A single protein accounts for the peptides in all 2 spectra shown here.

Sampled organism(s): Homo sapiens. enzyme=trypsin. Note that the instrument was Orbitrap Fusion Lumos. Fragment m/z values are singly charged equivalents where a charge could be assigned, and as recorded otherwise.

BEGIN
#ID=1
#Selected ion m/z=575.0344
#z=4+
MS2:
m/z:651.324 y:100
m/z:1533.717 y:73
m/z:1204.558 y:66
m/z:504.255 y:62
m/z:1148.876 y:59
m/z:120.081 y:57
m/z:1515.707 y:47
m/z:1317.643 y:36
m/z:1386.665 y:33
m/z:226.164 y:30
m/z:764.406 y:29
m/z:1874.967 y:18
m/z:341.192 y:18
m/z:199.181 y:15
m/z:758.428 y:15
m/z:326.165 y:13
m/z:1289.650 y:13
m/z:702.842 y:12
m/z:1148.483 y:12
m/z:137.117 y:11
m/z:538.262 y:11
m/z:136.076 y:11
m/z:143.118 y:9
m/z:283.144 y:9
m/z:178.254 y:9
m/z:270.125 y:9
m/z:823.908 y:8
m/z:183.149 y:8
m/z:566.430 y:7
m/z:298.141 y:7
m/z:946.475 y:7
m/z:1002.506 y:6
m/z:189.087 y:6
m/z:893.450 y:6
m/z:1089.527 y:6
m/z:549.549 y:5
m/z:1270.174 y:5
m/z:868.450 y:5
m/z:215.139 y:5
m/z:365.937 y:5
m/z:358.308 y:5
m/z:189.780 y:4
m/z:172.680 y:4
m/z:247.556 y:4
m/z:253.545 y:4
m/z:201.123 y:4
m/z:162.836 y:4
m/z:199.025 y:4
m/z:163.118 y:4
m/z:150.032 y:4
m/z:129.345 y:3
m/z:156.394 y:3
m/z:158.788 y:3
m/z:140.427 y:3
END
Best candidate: DSIEK[Label:13C(6)15N(2)]EHVEEISELFYDAK[Label:13C(6)15N(2)]
Confidence in the match: secure, 99%
Peak identities: {"y2 +AK[Label:13C(6)15N(2)]": 226.164, "y3 +D": 341.192, "y4 +Y": 504.255, "y5 +F": 651.324, "y5++": 326.165, "y6 +L": 764.406, "y7 +E": 893.450, "b8": 946.475, "b9++ +E": 538.262, "b10 +E": 1204.558, "b11 +I": 1317.643, "b12++ +S": 702.842, "b13 +E": 1533.717, "b14++ +L": 823.908, "y1-H2O": 137.117, "b3-H2O": 298.141, "b12-H2O": 1386.665, "b13-H2O": 1515.707, "a11": 1289.650, "internal SI": 201.123, "imm(F)": 120.081, "imm(Y)": 136.076}

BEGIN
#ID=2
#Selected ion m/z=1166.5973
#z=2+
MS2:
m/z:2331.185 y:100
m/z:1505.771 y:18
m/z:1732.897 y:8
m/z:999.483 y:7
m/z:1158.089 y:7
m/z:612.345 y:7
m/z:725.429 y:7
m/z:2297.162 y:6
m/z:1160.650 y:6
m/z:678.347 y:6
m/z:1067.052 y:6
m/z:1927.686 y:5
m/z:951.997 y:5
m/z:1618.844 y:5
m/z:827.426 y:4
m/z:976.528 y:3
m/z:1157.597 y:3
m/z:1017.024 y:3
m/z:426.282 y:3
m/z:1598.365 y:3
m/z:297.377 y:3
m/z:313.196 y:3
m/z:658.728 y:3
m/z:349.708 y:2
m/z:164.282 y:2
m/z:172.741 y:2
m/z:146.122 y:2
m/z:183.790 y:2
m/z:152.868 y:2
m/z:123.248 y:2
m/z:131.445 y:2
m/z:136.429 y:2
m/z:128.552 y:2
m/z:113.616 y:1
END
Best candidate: AQTEGINISEEALNHLGEIGTK[Label:13C(6)15N(2)]
Confidence in the match: secure, 99%
Peak identities: {"y3 +GTK[Label:13C(6)15N(2)]": 313.196, "y4 +I": 426.282, "y6 +GE": 612.345, "y7 +L": 725.429, "y9 +NH": 976.528, "y11 +AL": 1160.650, "y14 +SEE": 1505.771, "y15 +I": 1618.844, "y16 +N": 1732.897, "y18++ +GI": 951.997, "y20++ +TE": 1067.052, "b8": 827.426, "precursor-H2O++": 1157.597, "precursor-NH3++": 1158.089}

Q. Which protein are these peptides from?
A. RuvB-like 1 (RUVBL1, Q9Y265).

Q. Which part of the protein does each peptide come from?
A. AQTEGINISEEALNHLGEIGTK (379-400), DSIEKEHVEEISELFYDAK (423-441).

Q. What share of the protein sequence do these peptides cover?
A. 41 of 456 residues covered (9%).